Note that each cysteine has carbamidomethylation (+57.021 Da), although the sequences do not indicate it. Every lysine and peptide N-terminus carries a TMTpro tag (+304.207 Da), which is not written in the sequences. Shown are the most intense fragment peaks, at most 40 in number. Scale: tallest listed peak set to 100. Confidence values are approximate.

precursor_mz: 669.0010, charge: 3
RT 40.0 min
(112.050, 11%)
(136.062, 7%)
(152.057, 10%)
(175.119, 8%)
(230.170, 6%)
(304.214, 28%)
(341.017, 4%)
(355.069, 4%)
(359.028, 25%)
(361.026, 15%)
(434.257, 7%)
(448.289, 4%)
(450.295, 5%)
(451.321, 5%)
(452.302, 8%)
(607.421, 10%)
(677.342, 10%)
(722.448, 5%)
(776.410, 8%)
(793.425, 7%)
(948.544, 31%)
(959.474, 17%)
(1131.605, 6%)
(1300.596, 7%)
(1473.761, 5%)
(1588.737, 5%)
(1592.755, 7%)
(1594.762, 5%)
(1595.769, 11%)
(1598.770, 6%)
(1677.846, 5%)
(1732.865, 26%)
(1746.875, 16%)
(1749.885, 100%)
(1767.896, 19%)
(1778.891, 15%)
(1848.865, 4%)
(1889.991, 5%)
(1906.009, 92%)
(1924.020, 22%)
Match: EENVNS(+79.97)PEDKR 0.99
Molecular formula: C68[13C]14H136N19[15N]4O32P; Calculated mass: 2003.9810 Da; Explained intensity: 24%; Cleavages seen: 7 of 10; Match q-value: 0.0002; Taxon: Mus musculus; Order taken from the database: E2-N3, N5-S6, P7-E8
Identified fragments:
175.12	y1+
304.21	y2++
434.26	b1+
607.42	y2+
677.34	b3+
722.45	y3+
776.41	b4+
948.54	y5+
959.47	b6-H3PO4+
1131.61	y7-H3PO4+
1300.60	b9-H3PO4+
1473.76	y10-H3PO4+

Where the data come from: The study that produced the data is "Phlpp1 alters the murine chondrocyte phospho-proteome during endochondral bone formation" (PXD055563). The sample was prepared from Mus musculus. Sample details: material: chondrocytes; extract: phosphopeptide enriched (Fe-NTA); fraction: 06. Enzyme used for proteolysis: trypsin. Recorded on Orbitrap Fusion Lumos.